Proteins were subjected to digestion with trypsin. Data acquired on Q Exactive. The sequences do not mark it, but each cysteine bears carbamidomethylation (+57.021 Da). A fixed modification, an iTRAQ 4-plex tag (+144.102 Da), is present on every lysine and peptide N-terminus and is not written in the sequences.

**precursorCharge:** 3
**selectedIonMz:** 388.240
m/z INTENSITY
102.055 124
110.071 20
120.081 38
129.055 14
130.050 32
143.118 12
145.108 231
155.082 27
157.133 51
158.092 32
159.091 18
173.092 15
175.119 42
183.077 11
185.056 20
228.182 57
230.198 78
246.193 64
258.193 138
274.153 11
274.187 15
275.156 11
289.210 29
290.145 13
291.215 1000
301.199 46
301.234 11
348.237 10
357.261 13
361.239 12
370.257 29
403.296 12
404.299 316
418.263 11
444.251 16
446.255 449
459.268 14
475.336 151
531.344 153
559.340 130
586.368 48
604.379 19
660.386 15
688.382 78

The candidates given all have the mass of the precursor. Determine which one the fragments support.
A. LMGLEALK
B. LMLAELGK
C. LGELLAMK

A: LMGLEALK.

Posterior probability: 99%
Labelled peaks:
ion	m/z
imm E	102.055
whole tag	145.108
a1	230.198
b1	258.193
y1-NH3	274.187
y1	291.215
a2	361.239
y2	404.299
a3	418.263
b3	446.255
y3	475.336
a4	531.344
b4	559.340
y4-H2O	586.368
y4	604.379
a5	660.386
b5	688.382